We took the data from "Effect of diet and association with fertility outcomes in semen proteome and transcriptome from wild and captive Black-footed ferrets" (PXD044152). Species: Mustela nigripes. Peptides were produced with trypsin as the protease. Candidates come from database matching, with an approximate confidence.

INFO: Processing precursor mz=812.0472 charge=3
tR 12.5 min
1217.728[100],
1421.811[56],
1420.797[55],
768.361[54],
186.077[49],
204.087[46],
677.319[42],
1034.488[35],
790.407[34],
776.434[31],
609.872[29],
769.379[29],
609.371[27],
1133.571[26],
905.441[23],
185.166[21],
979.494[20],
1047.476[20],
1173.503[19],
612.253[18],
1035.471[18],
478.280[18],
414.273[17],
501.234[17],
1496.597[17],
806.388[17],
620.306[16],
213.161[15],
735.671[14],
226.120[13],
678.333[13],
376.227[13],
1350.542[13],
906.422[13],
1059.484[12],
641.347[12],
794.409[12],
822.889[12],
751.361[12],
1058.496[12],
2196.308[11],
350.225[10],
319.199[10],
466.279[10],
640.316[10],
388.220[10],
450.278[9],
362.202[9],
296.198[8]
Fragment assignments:
* 362.20 = y3 +SQK
* 620.31 = y6 +SGN
* 677.32 = y7 +G
* 790.41 = y8 +L
* 905.44 = y9 +D
* 1034.49 = y10 +E
* 1133.57 = y11 +V
* 1047.48 = y18(2+)
* 213.16 = b2 +VL
* 478.28 = b4 +QH
* 641.35 = b5 +Y
* 1058.50 = b8 +QEC(cam)
* 1173.50 = b9 +D
* 822.89 = b13(2+)
* 185.17 = a2
* 806.39 = parent-NH3(3+)
Candidate peptides:
* VLQHYQEC(cam)DKVEDLGSGNSQK (near certain, 99%)
Calculated mass: 2433.1231 Da
Intensity explained: 30%
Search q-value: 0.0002
Precursor neutral mass: 2433.120 Da
Stretches of unproven order: V1-L2, Q6-C8, S16-N18, S19-K21